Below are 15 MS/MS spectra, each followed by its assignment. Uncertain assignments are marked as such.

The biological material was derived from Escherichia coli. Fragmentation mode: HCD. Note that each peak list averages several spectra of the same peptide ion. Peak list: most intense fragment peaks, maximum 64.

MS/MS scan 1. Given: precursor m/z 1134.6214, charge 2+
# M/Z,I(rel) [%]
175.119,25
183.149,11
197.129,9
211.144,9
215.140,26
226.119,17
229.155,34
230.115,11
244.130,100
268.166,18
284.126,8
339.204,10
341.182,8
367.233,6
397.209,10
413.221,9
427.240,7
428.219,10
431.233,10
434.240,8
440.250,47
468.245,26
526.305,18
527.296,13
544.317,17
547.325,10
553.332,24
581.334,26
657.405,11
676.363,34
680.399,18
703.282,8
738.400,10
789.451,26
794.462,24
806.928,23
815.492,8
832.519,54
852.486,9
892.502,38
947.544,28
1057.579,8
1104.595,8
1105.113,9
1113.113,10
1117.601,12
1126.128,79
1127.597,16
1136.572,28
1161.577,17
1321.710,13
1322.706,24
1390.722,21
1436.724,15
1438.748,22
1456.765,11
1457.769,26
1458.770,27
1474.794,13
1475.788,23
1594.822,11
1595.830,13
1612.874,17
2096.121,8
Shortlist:
- MVVTLIHPIAMDDGLRFAIR, probability 90%
PTMs: none | Matched intensity: 27%
Explained peaks:
m/z 832.519: y7
m/z 947.544: y8
m/z 1458.770: y13-NH3 iso1
m/z 1457.769: y13-NH3
m/z 175.119: y1
m/z 794.462: b7
m/z 526.305: b5-H2O
m/z 544.317: b5
m/z 1436.724: b13
m/z 1321.710: b12
m/z 1595.830: y14-NH3 iso1
m/z 1474.794: y13
m/z 1456.765: y13-H2O
m/z 1594.822: y14-NH3
m/z 657.405: b6
m/z 431.233: b4
m/z 413.221: b4-H2O
m/z 815.492: y7-NH3

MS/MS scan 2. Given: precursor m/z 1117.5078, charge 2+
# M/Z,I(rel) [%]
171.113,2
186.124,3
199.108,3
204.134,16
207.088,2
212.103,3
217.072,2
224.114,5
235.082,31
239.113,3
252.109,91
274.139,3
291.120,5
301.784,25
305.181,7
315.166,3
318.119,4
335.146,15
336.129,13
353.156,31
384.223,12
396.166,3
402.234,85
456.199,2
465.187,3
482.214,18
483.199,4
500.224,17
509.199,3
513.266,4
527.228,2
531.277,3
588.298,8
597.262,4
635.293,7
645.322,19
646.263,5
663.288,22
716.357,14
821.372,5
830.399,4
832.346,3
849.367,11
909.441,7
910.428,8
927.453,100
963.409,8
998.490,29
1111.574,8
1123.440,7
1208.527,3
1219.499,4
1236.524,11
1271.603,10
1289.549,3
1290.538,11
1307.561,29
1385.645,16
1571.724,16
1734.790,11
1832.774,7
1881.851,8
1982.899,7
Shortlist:
- NHTFYWNC[Carbamidomethyl]LAPNAGGEPTGK, probability 99%
PTMs: carbamidomethylation on C8 | Matched intensity: 93% | Protein: Superoxide dismutase [Fe] (sodB, P0AGD3)
Explained peaks:
m/z 927.453: y10
m/z 252.109: b2
m/z 402.234: y4
m/z 235.082: b2-NH3
m/z 353.156: b3
m/z 1307.561: b10
m/z 998.490: y11
m/z 663.288: b5
m/z 645.322: y7
m/z 482.214: b4-H2O
m/z 500.224: b4
m/z 1385.645: y14
m/z 204.134: y2
m/z 1571.724: y15
m/z 335.146: b3-H2O
m/z 716.357: y8
m/z 336.129: b3-NH3
m/z 384.223: y4-H2O
m/z 1290.538: b10-NH3
m/z 1236.524: b9
m/z 1734.790: y16
m/z 849.367: b6
m/z 1271.603: y13
m/z 1111.574: y12
m/z 1881.851: y17
m/z 963.409: b7
m/z 910.428: y10-NH3
m/z 588.298: y6
m/z 1982.899: y18
m/z 909.441: y10-H2O
m/z 1123.440: b8
m/z 1832.774: b16
m/z 305.181: y3
m/z 635.293: a5
m/z 646.263: b5-NH3
m/z 224.114: a2
m/z 821.372: a6
m/z 513.266: y5-H2O
m/z 830.399: y9
m/z 1219.499: b9-NH3
m/z 483.199: b4-NH3
m/z 1289.549: b10-H2O
m/z 531.277: y5
m/z 186.124: y2-H2O
m/z 199.108: PT internal
m/z 239.113: HT internal
m/z 212.103: PN internal
m/z 1208.527: a9
m/z 832.346: b6-NH3
m/z 171.113: PT-CO internal

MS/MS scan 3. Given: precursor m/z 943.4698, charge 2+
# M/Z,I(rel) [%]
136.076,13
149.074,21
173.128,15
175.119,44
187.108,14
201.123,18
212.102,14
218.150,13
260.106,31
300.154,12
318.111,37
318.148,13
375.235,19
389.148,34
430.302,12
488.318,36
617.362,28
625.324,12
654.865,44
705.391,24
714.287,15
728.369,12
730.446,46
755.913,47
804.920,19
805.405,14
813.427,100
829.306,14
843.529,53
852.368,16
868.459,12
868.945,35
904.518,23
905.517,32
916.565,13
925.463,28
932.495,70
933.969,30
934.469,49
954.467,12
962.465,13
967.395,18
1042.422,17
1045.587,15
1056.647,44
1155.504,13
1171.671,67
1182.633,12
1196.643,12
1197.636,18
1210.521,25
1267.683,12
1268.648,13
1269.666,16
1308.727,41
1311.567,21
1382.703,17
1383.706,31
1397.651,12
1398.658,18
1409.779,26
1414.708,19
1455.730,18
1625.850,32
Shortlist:
- MQ[Deamidated]N[Deamidated]TTHDNVILELTVR, probability 99%
PTMs: deamidation on Q2 and deamidation on N3 | Matched intensity: 48% | Protein: Acetolactate synthase isozyme 1 small subunit (ilvN, P0ADF8)
Explained peaks:
m/z 813.427: y14++
m/z 1171.671: y10
m/z 843.529: y7
m/z 934.469: parent-H2O++
m/z 755.913: y13++
m/z 730.446: y6
m/z 1056.647: y9
m/z 175.119: y1
m/z 654.865: y11++
m/z 1308.727: y11
m/z 488.318: y4
m/z 868.945: y15-H2O++
m/z 1625.850: y14
m/z 617.362: y5
m/z 1409.779: y12
m/z 705.391: y12++
m/z 804.920: y14-NH3++
m/z 375.235: y3
m/z 201.123: TV internal
m/z 173.128: TV-CO internal

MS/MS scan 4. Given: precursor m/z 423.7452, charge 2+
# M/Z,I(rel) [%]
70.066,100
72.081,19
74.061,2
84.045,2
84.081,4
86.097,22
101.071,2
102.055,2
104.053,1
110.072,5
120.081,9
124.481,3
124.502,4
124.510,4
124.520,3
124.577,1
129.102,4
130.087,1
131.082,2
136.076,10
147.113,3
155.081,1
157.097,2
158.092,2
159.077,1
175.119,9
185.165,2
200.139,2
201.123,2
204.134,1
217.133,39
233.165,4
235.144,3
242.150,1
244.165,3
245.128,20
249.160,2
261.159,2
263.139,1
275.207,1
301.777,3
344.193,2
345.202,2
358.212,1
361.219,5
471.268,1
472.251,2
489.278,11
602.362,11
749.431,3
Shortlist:
- PFIQSVR, probability 99%
PTMs: none | Matched intensity: 78% | Protein: Lipid A biosynthesis myristoyltransferase (lpxM, P24205)
Explained peaks:
m/z 70.066: imm. P
m/z 217.133: a2
m/z 86.097: imm. L/I
m/z 245.128: b2
m/z 72.081: imm. V
m/z 602.362: y5
m/z 489.278: y4
m/z 175.119: y1
m/z 120.081: imm. F
m/z 361.219: y3
m/z 233.165: FI-CO internal
m/z 749.431: y6
m/z 84.045: imm. Q-NH3
m/z 261.159: FI internal
m/z 158.092: y1-NH3
m/z 101.071: imm. Q
m/z 472.251: y4-NH3
m/z 344.193: y3-NH3
m/z 242.150: IQ internal
m/z 358.212: b3
m/z 471.268: y4-H2O

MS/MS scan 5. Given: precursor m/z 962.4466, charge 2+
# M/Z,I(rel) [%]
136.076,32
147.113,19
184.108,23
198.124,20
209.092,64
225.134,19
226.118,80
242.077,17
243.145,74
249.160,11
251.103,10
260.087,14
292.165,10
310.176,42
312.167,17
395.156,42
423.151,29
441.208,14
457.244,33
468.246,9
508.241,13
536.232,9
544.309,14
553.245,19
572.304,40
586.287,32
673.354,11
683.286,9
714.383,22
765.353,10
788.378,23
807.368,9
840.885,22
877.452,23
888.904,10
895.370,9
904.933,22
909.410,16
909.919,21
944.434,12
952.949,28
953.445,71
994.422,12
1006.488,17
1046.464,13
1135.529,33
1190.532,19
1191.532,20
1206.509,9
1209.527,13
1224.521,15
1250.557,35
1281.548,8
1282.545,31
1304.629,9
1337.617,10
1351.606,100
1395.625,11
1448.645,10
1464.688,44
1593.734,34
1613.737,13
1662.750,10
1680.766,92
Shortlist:
- N[Deamidated]KSEITDEEYKEFYK, probability 99%
PTMs: deamidation on N1 | Matched intensity: 49% | Protein: Chaperone protein HtpG (htpG, P0A6Z3)
Explained peaks:
m/z 1351.606: y10
m/z 1680.766: y13
m/z 226.118: b2-H2O
m/z 953.445: parent-H2O++
m/z 1464.688: y11
m/z 310.176: y2
m/z 1250.557: y9
m/z 1593.734: y12
m/z 457.244: y3
m/z 1135.529: y8
m/z 136.076: imm. Y
m/z 586.287: y4
m/z 877.452: y6
m/z 904.933: y14++
m/z 840.885: y13++
m/z 714.383: y5
m/z 147.113: y1
m/z 1006.488: y7
m/z 1662.750: y13-H2O
m/z 292.165: y2-H2O

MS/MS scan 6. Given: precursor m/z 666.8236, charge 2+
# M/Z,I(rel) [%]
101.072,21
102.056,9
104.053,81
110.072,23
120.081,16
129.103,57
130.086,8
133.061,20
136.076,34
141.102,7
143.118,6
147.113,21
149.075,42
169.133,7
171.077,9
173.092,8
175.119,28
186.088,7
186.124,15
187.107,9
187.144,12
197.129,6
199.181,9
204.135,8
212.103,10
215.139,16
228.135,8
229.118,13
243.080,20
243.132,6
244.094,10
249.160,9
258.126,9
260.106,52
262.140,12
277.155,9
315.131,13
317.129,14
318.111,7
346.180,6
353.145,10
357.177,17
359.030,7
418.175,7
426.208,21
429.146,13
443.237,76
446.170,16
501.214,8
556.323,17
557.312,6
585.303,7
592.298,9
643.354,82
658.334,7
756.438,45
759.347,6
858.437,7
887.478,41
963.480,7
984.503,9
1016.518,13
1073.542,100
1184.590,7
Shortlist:
- MQGEMISLPGNR, probability 99%
PTMs: none | Matched intensity: 57% | Protein: ATP synthase subunit alpha (atpA, P0ABB0)
Explained peaks:
m/z 1073.542: y10
m/z 643.354: y6
m/z 104.053: imm. M
m/z 443.237: y4
m/z 260.106: b2
m/z 756.438: y7
m/z 887.478: y8
m/z 175.119: y1
m/z 101.072: imm. Q
m/z 426.208: y4-NH3
m/z 243.080: b2-NH3
m/z 556.323: y5
m/z 446.170: b4
m/z 317.129: b3
m/z 429.146: b4-NH3
m/z 1016.518: y9
m/z 315.131: QGE internal
m/z 102.056: imm. E
m/z 592.298: y11-H2O++
m/z 318.111: GEM internal
m/z 186.088: QG internal
m/z 418.175: a4
m/z 346.180: y3

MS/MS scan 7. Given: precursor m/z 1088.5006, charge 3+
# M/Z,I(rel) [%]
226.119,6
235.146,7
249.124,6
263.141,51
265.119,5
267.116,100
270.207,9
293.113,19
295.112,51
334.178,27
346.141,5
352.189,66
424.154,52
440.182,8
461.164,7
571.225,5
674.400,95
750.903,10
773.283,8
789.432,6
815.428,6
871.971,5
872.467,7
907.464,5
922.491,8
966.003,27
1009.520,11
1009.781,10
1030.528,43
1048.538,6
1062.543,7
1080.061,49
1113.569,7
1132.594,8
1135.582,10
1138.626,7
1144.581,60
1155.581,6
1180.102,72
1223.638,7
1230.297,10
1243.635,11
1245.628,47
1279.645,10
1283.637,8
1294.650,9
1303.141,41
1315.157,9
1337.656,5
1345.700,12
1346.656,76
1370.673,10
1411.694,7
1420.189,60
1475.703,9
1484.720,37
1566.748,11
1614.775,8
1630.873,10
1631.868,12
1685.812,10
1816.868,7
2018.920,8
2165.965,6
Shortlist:
- MYEFSDMAEVESTLEQLAN[Deamidated]REDGPFVVR, probability 90%
PTMs: deamidation on N19 | Matched intensity: 31% | Protein: UPF0502 protein YceH (yceH, P29217)
Explained peaks:
m/z 267.116: a2
m/z 674.400: y6
m/z 424.154: b3
m/z 295.112: b2
m/z 1484.720: y13-NH3
m/z 1243.635: y11-NH3
m/z 1566.748: y27++
m/z 1294.650: y23-H2O++
m/z 773.283: b6
m/z 440.182: YEF internal
m/z 1411.694: y25-H2O++
m/z 872.467: y15++
m/z 789.432: y7
m/z 571.225: b4

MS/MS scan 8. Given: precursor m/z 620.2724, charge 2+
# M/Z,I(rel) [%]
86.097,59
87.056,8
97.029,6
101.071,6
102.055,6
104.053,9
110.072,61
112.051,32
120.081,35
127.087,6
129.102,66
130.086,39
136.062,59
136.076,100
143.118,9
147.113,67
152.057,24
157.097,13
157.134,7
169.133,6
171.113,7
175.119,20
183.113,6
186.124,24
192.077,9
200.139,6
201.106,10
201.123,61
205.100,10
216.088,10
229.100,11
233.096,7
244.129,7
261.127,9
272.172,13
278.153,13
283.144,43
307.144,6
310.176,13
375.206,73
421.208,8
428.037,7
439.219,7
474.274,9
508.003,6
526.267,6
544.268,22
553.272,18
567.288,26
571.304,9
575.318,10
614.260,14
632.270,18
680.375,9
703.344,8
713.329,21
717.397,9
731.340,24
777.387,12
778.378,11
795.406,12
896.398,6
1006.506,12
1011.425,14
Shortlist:
- N[Deamidated]LDNDDIEYK, probability 99%
PTMs: deamidation on N1 | Matched intensity: 36% | Protein: Proline--tRNA ligase (proS, P16659)
Explained peaks:
m/z 136.076: imm. Y
m/z 147.113: y1
m/z 129.102: y1-H2O
m/z 201.123: a2
m/z 86.097: imm. L/I
m/z 130.086: y1-NH3
m/z 1011.425: y8
m/z 310.176: y2
m/z 421.208: y3-H2O
m/z 87.056: imm. N
m/z 439.219: y3
m/z 896.398: y7
m/z 102.055: imm. E

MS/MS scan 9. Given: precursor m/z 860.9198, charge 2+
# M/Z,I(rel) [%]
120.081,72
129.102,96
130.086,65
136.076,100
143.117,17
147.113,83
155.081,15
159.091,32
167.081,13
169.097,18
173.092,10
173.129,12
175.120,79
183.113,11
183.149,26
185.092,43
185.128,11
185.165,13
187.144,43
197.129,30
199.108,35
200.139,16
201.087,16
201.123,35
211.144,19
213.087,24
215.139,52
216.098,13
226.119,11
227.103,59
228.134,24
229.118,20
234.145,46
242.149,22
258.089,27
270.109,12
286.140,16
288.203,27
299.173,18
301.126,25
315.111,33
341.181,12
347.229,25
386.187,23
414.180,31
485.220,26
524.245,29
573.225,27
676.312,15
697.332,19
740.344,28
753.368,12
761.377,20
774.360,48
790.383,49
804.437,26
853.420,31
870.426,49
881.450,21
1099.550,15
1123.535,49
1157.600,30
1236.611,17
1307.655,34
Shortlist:
- PC[Carbamidomethyl]GVAIGNSILDAYDR, probability 90%
PTMs: carbamidomethylation on C2 | Matched intensity: 25% | Protein: Bifunctional purine biosynthesis protein PurH (purH, P15639)
Explained peaks:
m/z 136.076: imm. Y
m/z 175.120: y1
m/z 1123.535: y10
m/z 1307.655: y12
m/z 315.111: b3
m/z 414.180: b4
m/z 524.245: y4
m/z 258.089: b2
m/z 485.220: b5
m/z 228.134: GVA internal
m/z 386.187: a4
m/z 242.149: AIG internal
m/z 1236.611: y11

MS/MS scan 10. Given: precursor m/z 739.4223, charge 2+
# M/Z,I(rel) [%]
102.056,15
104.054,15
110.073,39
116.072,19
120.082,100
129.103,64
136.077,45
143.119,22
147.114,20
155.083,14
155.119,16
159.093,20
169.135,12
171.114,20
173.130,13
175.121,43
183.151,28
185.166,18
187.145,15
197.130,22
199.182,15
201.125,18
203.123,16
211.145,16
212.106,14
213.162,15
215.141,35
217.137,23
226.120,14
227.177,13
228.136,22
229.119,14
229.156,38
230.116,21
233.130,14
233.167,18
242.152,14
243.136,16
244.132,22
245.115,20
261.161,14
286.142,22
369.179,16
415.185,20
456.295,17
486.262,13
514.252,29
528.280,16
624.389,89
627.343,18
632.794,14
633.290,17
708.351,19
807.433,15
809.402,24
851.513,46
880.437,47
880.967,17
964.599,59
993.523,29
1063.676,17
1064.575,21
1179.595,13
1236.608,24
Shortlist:
- N[Deamidated]GIEVLLNPAPALR, probability 98%
PTMs: deamidation on N1 | Matched intensity: 25%
Explained peaks:
m/z 624.389: y6
m/z 964.599: y9
m/z 851.513: y8
m/z 175.121: y1
m/z 514.252: b5
m/z 286.142: b3
m/z 415.185: b4
m/z 627.343: b6
m/z 456.295: y4
m/z 1063.676: y10
m/z 102.056: imm. E
m/z 486.262: a5

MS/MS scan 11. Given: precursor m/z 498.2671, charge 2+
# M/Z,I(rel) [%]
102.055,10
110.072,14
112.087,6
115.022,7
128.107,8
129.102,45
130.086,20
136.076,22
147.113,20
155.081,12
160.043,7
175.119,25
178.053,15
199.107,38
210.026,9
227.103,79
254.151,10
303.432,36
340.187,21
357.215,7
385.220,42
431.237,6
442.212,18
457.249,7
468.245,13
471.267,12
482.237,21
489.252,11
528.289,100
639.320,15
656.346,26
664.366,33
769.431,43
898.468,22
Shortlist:
- PEIQPGAQR, probability 99%
PTMs: none | Matched intensity: 59% | Protein: High-affinity zinc uptake system protein ZnuA (znuA, P39172)
Explained peaks:
m/z 528.289: y5
m/z 227.103: b2
m/z 769.431: y7
m/z 385.220: y7++
m/z 199.107: a2
m/z 656.346: y6
m/z 175.119: y1
m/z 898.468: y8
m/z 340.187: b3
m/z 639.320: y6-NH3
m/z 468.245: b4
m/z 155.081: PG internal
m/z 102.055: imm. E
m/z 431.237: y4
m/z 112.087: imm. R-NH3

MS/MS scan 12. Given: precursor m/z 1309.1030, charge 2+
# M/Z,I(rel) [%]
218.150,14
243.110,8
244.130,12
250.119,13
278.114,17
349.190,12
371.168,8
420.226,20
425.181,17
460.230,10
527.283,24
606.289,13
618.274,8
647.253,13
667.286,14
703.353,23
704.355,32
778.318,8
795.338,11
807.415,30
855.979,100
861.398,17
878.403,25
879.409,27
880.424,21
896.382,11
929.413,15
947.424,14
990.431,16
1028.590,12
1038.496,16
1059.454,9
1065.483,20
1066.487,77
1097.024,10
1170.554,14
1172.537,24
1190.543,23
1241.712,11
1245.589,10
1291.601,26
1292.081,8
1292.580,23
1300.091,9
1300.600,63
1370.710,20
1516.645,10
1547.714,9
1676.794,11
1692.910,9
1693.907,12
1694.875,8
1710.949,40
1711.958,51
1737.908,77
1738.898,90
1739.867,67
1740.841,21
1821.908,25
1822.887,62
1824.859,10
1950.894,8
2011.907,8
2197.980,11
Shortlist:
- NYFNQQPAYVLREDGSQ[Deamidated]GEAMAK, probability 70%
- NYFN[Deamidated]QQPAYVLREDGSQGEAMAK, probability 15%
Protein: Uncharacterized lipoprotein YceB (yceB, P0AB26)
Explained peaks, assuming the first:
m/z 1300.600: parent-NH3++
m/z 1822.887: y17
m/z 420.226: y4
m/z 425.181: b3
m/z 278.114: b2
m/z 1170.554: y21++
m/z 218.150: y2
m/z 667.286: b5
m/z 250.119: a2
m/z 606.289: y6
m/z 349.190: y3
m/z 795.338: b6
m/z 2197.980: b19
m/z 1097.024: y20++
m/z 1300.091: parent-H2O++
m/z 371.168: NQQ internal
m/z 778.318: b6-NH3
m/z 1950.894: y18
m/z 2011.907: b17

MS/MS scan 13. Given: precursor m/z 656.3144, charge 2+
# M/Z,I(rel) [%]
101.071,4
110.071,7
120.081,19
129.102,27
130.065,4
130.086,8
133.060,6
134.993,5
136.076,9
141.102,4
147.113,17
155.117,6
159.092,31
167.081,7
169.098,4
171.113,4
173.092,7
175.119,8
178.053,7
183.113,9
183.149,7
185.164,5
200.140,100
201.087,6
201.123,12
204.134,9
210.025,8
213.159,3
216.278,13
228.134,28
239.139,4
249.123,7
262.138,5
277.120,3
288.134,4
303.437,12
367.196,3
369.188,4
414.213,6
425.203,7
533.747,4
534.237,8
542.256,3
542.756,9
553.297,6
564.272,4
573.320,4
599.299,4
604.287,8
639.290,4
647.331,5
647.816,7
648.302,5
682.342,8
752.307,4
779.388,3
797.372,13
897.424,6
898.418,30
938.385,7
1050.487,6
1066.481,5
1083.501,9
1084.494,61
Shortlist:
- NIWTN[Deamidated]EKYDK, probability 99%
PTMs: deamidation on N5 | Matched intensity: 60%
Explained peaks:
m/z 200.140: a2
m/z 1084.494: y8
m/z 159.092: imm. W
m/z 898.418: y7
m/z 228.134: b2
m/z 129.102: y1-H2O
m/z 147.113: y1
m/z 797.372: y6
m/z 542.756: y8++
m/z 136.076: imm. Y
m/z 682.342: y5
m/z 130.086: y1-NH3
m/z 534.237: y8-NH3++
m/z 425.203: y3
m/z 1050.487: b8
m/z 553.297: y4
m/z 414.213: b3
m/z 1066.481: y8-H2O
m/z 262.138: y2
m/z 533.747: y8-H2O++
m/z 288.134: WT internal
m/z 599.299: y9++

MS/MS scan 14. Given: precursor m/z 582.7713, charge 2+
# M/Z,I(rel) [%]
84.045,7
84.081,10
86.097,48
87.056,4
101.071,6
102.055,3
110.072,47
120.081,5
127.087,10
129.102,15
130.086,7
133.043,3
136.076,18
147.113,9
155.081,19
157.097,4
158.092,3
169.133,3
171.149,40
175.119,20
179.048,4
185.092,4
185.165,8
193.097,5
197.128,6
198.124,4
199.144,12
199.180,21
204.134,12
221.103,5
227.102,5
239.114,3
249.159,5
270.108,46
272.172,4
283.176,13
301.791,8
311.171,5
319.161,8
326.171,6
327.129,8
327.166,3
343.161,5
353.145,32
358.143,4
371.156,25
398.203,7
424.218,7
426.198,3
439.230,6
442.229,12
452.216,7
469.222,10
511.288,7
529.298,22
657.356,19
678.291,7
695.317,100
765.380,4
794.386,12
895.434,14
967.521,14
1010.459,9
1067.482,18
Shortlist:
- PGDTVPEMYR, probability 99%
PTMs: none | Matched intensity: 47% | Protein: Nickel/cobalt homeostasis protein RcnB (rcnB, P64534)
Explained peaks:
m/z 695.317: y5
m/z 270.108: b3
m/z 353.145: b4-H2O
m/z 371.156: b4
m/z 175.119: y1
m/z 155.081: b2
m/z 1067.482: y9
m/z 136.076: imm. Y
m/z 895.434: y7
m/z 794.386: y6
m/z 127.087: a2
m/z 469.222: y3
m/z 1010.459: y8
m/z 452.216: b5-H2O
m/z 84.045: imm. E-H2O
m/z 326.171: VPE internal
m/z 197.128: VP internal
m/z 343.161: a4
m/z 227.102: PE internal
m/z 358.143: PEM internal
m/z 169.133: VP-CO internal
m/z 102.055: imm. E
m/z 158.092: y1-NH3

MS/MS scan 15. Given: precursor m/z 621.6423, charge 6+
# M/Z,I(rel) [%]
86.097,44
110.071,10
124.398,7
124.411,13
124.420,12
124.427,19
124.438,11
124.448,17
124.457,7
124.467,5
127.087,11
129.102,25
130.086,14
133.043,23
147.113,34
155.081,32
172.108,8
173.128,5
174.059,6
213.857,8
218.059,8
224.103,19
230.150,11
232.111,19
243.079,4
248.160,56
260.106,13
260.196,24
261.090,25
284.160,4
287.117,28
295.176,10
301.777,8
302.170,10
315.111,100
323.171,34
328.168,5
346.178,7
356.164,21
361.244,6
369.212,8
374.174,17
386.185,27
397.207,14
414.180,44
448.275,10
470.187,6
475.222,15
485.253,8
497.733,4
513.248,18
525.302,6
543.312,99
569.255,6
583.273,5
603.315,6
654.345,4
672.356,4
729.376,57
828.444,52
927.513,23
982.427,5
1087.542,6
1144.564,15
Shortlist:
- N[Deamidated]EQTINLKPGMFAVFM[Oxidation]PGEPHKPGC[Carbamidomethyl]VVGEPGEIK, probability 40%
- N[Deamidated]EQTINLKPGM[Oxidation]FAVFMPGEPHKPGC[Carbamidomethyl]VVGEPGEIK, probability 40%
- NEQTIN[Deamidated]LKPGM[Oxidation]FAVFMPGEPHKPGC[Carbamidomethyl]VVGEPGEIK, probability 5%
Explained peaks, assuming the first:
m/z 315.111: PGC[Carbamidomethyl] internal
m/z 543.312: y5
m/z 729.376: y7
m/z 828.444: y8
m/z 86.097: imm. L/I
m/z 414.180: PGC[Carbamidomethyl]V internal
m/z 147.113: y1
m/z 129.102: y1-H2O
m/z 260.196: y2
m/z 133.043: imm. C(cam)
m/z 927.513: y9
m/z 513.248: PGC[Carbamidomethyl]VV internal
m/z 1144.564: y11
m/z 130.086: y1-NH3
m/z 397.207: PGEI internal
m/z 110.071: imm. H
m/z 569.255: b5-H2O
m/z 1087.542: y10
m/z 525.302: y5-H2O
m/z 328.168: y6-NH3++
m/z 672.356: y6
m/z 654.345: y6-H2O